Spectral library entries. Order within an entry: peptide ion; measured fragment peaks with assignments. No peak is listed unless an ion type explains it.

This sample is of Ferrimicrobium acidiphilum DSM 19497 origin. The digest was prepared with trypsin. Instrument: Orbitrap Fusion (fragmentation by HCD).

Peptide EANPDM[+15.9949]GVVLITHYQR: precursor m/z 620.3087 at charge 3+
> 173.092 8 (a2);
> 183.077 11 (b2-H2O);
> 201.087 9 (b2);
> 297.120 17 (b3-H2O);
> 303.177 4 (y2);
> 315.131 6 (b3);
> 352.677 5 (y5²⁺);
> 360.122 6 (internal PDM[+15.9949]);
> 409.221 3 (y6²⁺);
> 465.763 3 (y7²⁺);
> 466.242 10 (y3);
> 509.199 4 (b5-H2O);
> 515.293 10 (y8²⁺);
> 515.602 100 (y13³⁺);
> 553.616 19 (y14³⁺);
> 593.338 15 (y10²⁺);
> 603.298 14 (y4);
> 614.641 4 (precursor-NH3³⁺);
> 615.283 5 (internal PDM[+15.9949]GVV);
> 634.858 5 (y11-CH4SO²⁺);
> 666.859 18 (y11²⁺);
> 692.374 4 (y12-CH4SO²⁺);
> 704.348 33 (y5);
> 724.371 18 (y12²⁺);
> 740.899 26 (y13-CH4SO²⁺);
> 763.887 5 (y13-H2O²⁺);
> 772.898 87 (y13²⁺);
> 817.432 18 (y6);
> 829.920 11 (y14²⁺);
> 830.418 13 (y14²⁺ M+1);
> 930.513 22 (y7);
> 1029.581 24 (y8);
> 1185.671 6 (y10)
Chance of being right: 0.99

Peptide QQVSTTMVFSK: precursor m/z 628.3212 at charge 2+
> 120.081 9 (immonium F);
> 129.102 34 (y1-H2O);
> 147.113 13 (y1);
> 234.144 12 (y2);
> 239.114 19 (b2-H2O);
> 240.099 31 (b2-NH3);
> 257.124 13 (b2);
> 339.166 15 (b3-NH3);
> 381.215 37 (y3);
> 480.277 7 (y4);
> 611.314 18 (y5);
> 619.319 100 (precursor-H2O²⁺);
> 712.370 27 (y6);
> 758.348 14 (b7-H2O);
> 813.423 27 (y7);
> 857.423 17 (b8-H2O);
> 858.415 9 (b8-NH3);
> 900.451 77 (y8);
> 999.524 49 (y9)
Chance of being right: 0.99

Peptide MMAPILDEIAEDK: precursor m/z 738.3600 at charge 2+
> 141.102 1 (internal AP-CO);
> 169.097 2 (internal AP);
> 183.149 7 (internal PI-CO);
> 211.144 6 (internal PI);
> 235.093 24 (a2);
> 262.140 4 (y2);
> 263.089 37 (b2);
> 282.181 2 (internal API);
> 316.114 1 (b3-H2O);
> 324.228 3 (internal PIL);
> 334.126 25 (b3);
> 373.173 1 (y3-H2O);
> 391.183 2 (y3);
> 395.267 1 (internal APIL);
> 431.179 1 (b4);
> 439.256 3 (internal PILD);
> 462.221 5 (y4);
> 516.271 1 (a5);
> 544.263 2 (b5);
> 568.298 2 (internal PILDE);
> 571.802 69 (y10²⁺);
> 575.305 3 (y5);
> 607.321 33 (y11²⁺);
> 639.339 1 (b6-H2O);
> 657.347 1 (b6);
> 681.385 3 (internal PILDEI);
> 704.347 6 (y6);
> 819.375 20 (y7);
> 932.458 37 (y8);
> 996.490 4 (b9-H2O);
> 1045.543 13 (y9);
> 1067.526 2 (b10-H2O);
> 1124.589 2 (y10-H2O);
> 1142.594 100 (y10);
> 1213.630 41 (y11);
> 1344.670 8 (y12)
Chance of being right: 0.99